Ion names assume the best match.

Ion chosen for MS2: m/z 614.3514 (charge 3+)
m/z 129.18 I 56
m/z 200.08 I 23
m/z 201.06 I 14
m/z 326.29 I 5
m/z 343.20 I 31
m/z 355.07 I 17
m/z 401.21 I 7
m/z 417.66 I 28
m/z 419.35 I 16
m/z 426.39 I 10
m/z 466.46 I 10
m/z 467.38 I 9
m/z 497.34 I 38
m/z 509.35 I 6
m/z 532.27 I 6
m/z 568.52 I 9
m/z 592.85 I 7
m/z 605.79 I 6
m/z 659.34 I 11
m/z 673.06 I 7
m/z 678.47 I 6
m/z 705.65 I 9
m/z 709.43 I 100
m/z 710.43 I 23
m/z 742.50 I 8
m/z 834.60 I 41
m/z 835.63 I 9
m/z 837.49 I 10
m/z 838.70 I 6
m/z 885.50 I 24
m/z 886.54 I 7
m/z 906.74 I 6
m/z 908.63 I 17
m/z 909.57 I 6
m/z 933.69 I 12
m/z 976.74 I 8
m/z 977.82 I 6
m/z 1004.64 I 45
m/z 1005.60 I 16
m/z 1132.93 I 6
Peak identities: 426.39 y4 | 497.34 y5 +A | 709.43 y7 +PD | 837.49 y8 +K | 419.35 y8++ | 908.63 y9 +A | 509.35 b5 | 705.65 b7 +PV | 834.60 b8 +E | 417.66 b8++ | 933.69 b9 +V | 1004.64 b10 +A | 1132.93 b11 +K | 673.06 b13++ +PD | 976.74 a10 | 710.43 y7 iso1 | 835.63 b8 iso1 | 909.57 y9 iso1 | 1005.60 b10 iso1
Proposed peptide: LARPAPVEVAKPDAPGPR [90%]
Mods: none | Formula: C82H137N25O23 | Calculated monoisotopic mass: 1840.0319 Da | Mass error: +0.2 ppm | Matched intensity: 60% | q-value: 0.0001 | Observed mass: 1840.032 Da

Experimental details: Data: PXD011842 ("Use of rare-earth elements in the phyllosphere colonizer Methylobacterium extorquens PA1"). The biological material was derived from Methylorubrum extorquens PA1. Conditions of this sample: strain: PA1; material: bacterial cells. Peptides were generated by digestion with trypsin. Fragmentation was carried out by HCD, with Orbitrap Fusion as the instrument. Low-resolution MS/MS; allow 0.5 m/z on fragment masses.